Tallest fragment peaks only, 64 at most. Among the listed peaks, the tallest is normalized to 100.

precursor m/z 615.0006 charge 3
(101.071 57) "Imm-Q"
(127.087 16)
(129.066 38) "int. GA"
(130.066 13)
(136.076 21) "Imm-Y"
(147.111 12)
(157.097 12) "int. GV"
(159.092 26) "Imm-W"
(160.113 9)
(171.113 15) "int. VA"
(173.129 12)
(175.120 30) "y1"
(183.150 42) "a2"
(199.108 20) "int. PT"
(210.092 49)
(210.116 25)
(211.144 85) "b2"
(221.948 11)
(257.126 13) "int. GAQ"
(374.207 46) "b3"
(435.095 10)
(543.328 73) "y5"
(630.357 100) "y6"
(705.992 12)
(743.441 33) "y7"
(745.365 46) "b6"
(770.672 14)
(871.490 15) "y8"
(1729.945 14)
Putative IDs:
#1 [Delta:H(2)C(2)]-LAYWQGVGAQLSPTVAR: 90%
Mods: an acetaldehyde adduct on the N-terminus; Theoretical neutral mass: 1841.9788 Da; Precursor error: +0.6 ppm; Matched intensity: 77%; Backbone bonds with an ion: 8 of 16; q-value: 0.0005; Source protein: Small ribosomal subunit protein bS16 (rpsP, Q0KD81); Taxon: Cupriavidus necator; Precursor neutral mass: 1841.980 Da; Stretches of unproven order: L1-A2, W4-G6, V7-A9, P13-A16

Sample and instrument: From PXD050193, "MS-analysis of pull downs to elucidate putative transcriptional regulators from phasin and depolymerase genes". The biological source of the sample is Cupriavidus necator H16. Recorded for this sample: strain: Re2058/pCB113 (derived from H16); material: promoter pull-down eluate from crude protein extract; medium: mineral salts medium with canola oil and urea; treatment: promoter DNA pull-down. Peptides were produced with trypsin as the protease. The data come from Q Exactive HF. The peak lists were processed by MaxQuant, which moves fragments of known charge to their 1+ m/z.